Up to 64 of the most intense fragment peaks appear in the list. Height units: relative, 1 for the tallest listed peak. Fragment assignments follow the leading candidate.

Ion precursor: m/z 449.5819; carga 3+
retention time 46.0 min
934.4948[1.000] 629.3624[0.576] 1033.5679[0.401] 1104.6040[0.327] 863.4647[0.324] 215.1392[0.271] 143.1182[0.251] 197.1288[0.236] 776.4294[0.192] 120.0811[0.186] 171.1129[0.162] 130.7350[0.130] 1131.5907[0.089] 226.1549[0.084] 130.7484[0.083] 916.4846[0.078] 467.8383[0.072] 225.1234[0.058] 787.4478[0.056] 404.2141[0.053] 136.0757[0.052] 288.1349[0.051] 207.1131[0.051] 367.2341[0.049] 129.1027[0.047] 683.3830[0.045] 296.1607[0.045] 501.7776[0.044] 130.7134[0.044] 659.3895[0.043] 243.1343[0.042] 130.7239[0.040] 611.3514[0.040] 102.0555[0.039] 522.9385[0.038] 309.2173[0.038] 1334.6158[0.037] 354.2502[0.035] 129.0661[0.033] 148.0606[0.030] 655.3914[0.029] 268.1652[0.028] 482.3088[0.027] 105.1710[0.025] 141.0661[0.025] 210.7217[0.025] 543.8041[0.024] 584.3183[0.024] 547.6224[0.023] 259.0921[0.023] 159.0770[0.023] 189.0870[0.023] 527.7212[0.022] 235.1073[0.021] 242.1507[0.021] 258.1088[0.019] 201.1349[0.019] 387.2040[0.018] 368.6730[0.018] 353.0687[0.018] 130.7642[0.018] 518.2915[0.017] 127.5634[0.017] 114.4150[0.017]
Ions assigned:
* 148.0606 = y1
* 404.2141 = y3
* 629.3624 = y5
* 776.4294 = y6
* 863.4647 = y7
* 934.4948 = y8
* 1033.5679 = y9
* 1104.6040 = y10
* 243.1343 = b2
* 258.1088 = y2-18
* 259.0921 = y2-17
* 611.3514 = y5-18
* 916.4846 = y8-18
* 543.8041 = y10-18^2+
* 225.1234 = b2-18
* 296.1607 = b3-18
* 102.0555 = a1
* 215.1392 = a2
* 141.0661 = int AS-18
* 143.1182 = int AV-28
* 159.0770 = int AS
* 171.1129 = int AV
* 207.1131 = int SF-28
* 226.1549 = int PK
* 235.1073 = int SF
* 242.1507 = int AVA
* 354.2502 = int PKK
* 482.3088 = int PKKQ
* 120.0811 = Imm-F
Possible peptides:
1. ELAVASFPKKQE (99%)
Formula: C61H99N15O19; Calculated monoisotopic mass: 1345.7242 Da; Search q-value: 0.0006; Taxon: Homo sapiens; Measured neutral mass: 1345.724 Da; Order not fixed by the main ion series: E1-L2, P8-K9, K10-Q11

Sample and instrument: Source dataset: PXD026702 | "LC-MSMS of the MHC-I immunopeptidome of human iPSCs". Species: Homo sapiens. Conditions of this sample: strain: Fibro-iPSC; material: cells; treatment: untreated; extract: MHC class I immunoprecipitation (W6/32). The analysis was done without digesting the sample with a protease. Mass spectrometer used: Q Exactive HF.